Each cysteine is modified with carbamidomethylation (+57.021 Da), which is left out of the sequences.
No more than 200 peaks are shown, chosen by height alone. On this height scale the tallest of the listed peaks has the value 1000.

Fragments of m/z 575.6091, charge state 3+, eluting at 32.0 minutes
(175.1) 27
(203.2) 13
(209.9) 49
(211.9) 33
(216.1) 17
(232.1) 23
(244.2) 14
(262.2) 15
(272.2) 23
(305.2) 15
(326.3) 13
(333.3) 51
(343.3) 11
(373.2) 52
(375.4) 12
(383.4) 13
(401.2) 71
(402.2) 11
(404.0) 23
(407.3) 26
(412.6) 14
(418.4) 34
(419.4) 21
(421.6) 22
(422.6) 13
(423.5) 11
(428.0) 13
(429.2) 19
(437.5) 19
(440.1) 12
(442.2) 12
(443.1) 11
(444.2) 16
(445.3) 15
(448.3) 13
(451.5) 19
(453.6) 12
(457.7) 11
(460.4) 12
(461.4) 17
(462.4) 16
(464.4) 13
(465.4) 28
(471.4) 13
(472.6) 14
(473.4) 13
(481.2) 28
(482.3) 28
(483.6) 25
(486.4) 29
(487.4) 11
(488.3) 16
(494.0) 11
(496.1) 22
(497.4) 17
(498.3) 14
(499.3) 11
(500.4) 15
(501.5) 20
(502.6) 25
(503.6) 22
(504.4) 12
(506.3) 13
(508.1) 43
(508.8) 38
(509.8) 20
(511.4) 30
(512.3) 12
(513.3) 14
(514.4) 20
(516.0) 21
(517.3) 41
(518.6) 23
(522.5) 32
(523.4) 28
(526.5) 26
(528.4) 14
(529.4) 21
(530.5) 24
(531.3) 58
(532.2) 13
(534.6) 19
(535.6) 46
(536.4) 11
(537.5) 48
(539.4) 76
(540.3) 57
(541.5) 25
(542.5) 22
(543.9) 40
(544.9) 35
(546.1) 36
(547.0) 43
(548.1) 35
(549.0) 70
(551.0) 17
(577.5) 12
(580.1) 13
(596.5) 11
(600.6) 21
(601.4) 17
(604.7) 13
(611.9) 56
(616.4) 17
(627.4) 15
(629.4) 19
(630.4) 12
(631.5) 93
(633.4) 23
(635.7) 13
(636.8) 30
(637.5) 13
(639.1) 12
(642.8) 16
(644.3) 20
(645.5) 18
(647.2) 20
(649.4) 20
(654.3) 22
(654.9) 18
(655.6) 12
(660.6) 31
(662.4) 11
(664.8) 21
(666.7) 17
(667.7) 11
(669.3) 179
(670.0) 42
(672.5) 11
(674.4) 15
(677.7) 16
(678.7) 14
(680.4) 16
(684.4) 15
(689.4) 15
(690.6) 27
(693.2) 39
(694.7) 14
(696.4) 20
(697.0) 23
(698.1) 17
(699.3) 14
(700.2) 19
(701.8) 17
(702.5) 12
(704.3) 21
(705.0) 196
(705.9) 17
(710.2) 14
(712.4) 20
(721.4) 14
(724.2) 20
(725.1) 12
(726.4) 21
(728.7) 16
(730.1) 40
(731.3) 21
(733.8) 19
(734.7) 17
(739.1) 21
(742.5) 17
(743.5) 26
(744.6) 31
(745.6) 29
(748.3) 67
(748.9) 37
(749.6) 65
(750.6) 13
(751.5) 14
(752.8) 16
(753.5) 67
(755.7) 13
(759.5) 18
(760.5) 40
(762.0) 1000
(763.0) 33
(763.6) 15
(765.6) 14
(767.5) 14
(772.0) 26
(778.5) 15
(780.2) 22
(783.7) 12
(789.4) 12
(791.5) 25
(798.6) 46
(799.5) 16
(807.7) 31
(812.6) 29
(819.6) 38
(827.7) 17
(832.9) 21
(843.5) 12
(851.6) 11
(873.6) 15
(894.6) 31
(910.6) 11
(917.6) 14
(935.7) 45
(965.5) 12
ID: AMNADKQMGM[+15.9949]NVISAK
Est. probability: 0.65
Alternatives: AMNADKQM[+15.9949]GMNVISAK, probability 0.30
The doubt is over which residue is modified.
Labelled peaks, taking the likeliest candidate: y14 2+ at 762.0 | y13 2+ at 705.0 | y12 2+ at 669.3 | y6 at 631.5

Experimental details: The proteins underwent trypsin digestion. The fragment scans are low resolution (about ±0.5 m/z).